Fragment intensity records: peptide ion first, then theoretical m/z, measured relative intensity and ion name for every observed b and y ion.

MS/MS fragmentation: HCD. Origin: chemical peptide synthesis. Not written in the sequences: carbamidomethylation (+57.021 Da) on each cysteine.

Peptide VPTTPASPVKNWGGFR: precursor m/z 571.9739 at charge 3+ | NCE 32
175.119 : 0.02 = y1
197.128 : 0.11 = b2
298.176 : 0.02 = b3
379.209 : 0.02 = y3
399.224 : 0.03 = b4
432.727 : 0.06 = y7(2+)
436.230 : 0.13 = y4
530.788 : 0.16 = y9(2+)
574.304 : 0.19 = y10(2+)
609.823 : 0.07 = y11(2+)
622.310 : 0.14 = y5
654.346 : 0.03 = b7
658.349 : 1.00 = y12(2+)
708.873 : 0.36 = y13(2+)
736.353 : 0.26 = y6
751.398 : 0.04 = b8
759.397 : 0.30 = y14(2+)
807.923 : 0.17 = y15(2+)
850.467 : 0.02 = b9
864.448 : 0.10 = y7
963.516 : 0.03 = y8
1060.569 : 0.15 = y9
1147.601 : 0.05 = y10
1218.638 : 0.02 = y11
1315.691 : 0.06 = y12

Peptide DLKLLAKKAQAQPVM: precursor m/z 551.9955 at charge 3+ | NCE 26
150.058 : 0.68 = y1
229.118 : 0.05 = b2
249.127 : 0.05 = y2
346.180 : 0.31 = y3
357.213 : 0.03 = b3
455.808 : 0.02 = b8(2+)
470.297 : 0.09 = b4
555.356 : 0.03 = b10(2+)
583.381 : 0.07 = b5
590.874 : 0.05 = b11(2+)
649.387 : 0.01 = y12(2+)
654.419 : 0.05 = b6
654.904 : 1.00 = b12(2+)
703.430 : 0.08 = b13(2+)
713.434 : 0.02 = y13(2+)
752.964 : 0.59 = b14(2+)
782.513 : 0.01 = b7

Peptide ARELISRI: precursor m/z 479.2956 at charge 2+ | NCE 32
132.102 : 0.29 = y1
228.146 : 0.29 = b2
375.235 : 0.43 = y3
413.748 : 0.71 = b7(2+)
470.272 : 0.43 = b4
488.319 : 0.43 = y4
583.356 : 0.71 = b5
601.403 : 0.43 = y5
670.388 : 0.29 = b6
730.446 : 1.00 = y6